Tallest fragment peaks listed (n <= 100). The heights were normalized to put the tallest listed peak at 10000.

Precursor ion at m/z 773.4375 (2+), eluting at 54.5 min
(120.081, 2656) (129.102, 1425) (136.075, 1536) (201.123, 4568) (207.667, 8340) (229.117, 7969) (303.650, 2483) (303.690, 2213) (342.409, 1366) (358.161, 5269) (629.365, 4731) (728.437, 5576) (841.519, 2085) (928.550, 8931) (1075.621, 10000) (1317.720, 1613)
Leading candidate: VEELFSLVQQVVR
Conf.: confident
PTMs: none; Elemental formula: C70H116N18O21; Backbone bonds with an ion: 7 of 12; Measured neutral mass: 1544.860 Da
Annotated peaks: 120.081 -> F immonium, 201.123 -> a(2), 229.117 -> b(2), 358.161 -> b(3), 629.365 -> y(5), 728.437 -> y(6), 841.519 -> y(7), 928.550 -> y(8), 1075.621 -> y(9)

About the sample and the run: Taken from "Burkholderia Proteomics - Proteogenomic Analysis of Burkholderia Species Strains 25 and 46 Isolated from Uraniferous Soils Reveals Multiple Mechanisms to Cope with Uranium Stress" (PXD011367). In terms of species, the sample is from Burkholderia sp. H5.7(2011). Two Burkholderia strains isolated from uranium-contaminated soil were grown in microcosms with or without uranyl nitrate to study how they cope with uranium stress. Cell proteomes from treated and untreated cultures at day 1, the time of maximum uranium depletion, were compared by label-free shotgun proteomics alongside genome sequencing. Sample conditions: strain: SRS-46; genome: SAMN08567954; material: cells; treatment: untreated (no uranium); dose: 0 µM uranium; time: 1 day; medium: 4 M medium with 0.04% yeast extract. The peptides come from proteins digested with trypsin. Measurements were performed with Q Exactive as the instrument.